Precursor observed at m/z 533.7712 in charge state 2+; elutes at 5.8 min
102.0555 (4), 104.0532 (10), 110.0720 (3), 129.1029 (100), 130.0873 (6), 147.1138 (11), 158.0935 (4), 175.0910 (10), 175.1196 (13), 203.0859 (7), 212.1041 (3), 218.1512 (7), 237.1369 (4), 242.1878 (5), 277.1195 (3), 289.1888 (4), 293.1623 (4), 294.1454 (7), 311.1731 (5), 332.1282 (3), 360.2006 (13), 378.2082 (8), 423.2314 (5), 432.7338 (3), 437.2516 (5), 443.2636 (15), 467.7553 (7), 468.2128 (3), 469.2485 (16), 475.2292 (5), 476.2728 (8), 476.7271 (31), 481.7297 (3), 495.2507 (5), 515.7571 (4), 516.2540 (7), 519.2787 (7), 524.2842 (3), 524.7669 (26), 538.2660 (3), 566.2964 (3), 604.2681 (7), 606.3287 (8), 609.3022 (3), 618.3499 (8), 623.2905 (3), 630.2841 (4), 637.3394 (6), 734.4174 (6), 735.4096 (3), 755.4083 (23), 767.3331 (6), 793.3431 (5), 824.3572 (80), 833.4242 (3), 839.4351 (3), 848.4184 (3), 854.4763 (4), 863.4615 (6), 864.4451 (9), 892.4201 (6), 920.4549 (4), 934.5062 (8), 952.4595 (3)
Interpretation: ESGRAEYVR 0.99
Modified residues: none
Elemental formula: C44H71N15O16
Calculated monoisotopic mass: 1065.5203 Da
Precursor mass error: +7.0 ppm
Share of listed intensity explained: 16%
Source protein: Tryptophan synthase beta chain (trpB, A0A8S0VXM0)
Protein positions: 362-370
Neutral mass: 1065.528 Da
Labelled peaks:
102.0555 4 a1
104.0532 10 none
110.0720 3 none
129.1029 100 none
130.0873 6 none
147.1138 11 none
158.0935 4 y1-NH3
175.0910 10 none
175.1196 13 y1
203.0859 7 none
212.1041 3 none
218.1512 7 none
237.1369 4 none
242.1878 5 none
277.1195 3 none
289.1888 4 none
293.1623 4 none
294.1454 7 none
311.1731 5 none
332.1282 3 none
360.2006 13 none
378.2082 8 none
423.2314 5 none
432.7338 3 none
437.2516 5 y3
443.2636 15 none
467.7553 7 none
468.2128 3 none
469.2485 16 y8²⁺
475.2292 5 none
476.2728 8 none
476.7271 31 none
481.7297 3 none
495.2507 5 none
515.7571 4 none
516.2540 7 none
519.2787 7 none
524.2842 3 none
524.7669 26 precursor-H2O²⁺
538.2660 3 none
566.2964 3 y4
604.2681 7 none
606.3287 8 none
609.3022 3 none
618.3499 8 none
623.2905 3 none
630.2841 4 b6
637.3394 6 y5
734.4174 6 none
735.4096 3 none
755.4083 23 none
767.3331 6 none
793.3431 5 b7
824.3572 80 none
833.4242 3 y7-NH3
839.4351 3 none
848.4184 3 none
854.4763 4 none
863.4615 6 none
864.4451 9 none
892.4201 6 b8
920.4549 4 y8-NH3
934.5062 8 none
952.4595 3 none
Another precursor seems to contribute: MAEKYPQAK [z=2] - y1 147.11, b2 203.09, y2 218.15, b3 332.13, y4 443.26, y5 606.33, b5 623.29, y6 734.42, y7 863.46, y8 934.51

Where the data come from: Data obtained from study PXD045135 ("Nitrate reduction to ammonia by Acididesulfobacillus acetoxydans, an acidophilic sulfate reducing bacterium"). Origin (species): Acididesulfobacillus acetoxydans. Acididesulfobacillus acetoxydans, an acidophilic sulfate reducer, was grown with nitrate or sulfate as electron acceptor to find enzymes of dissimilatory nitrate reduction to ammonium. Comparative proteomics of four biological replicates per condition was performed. Digest: trypsin. For these measurements the instrument was Orbitrap Exploris 480 and fragmentation was done by HCD.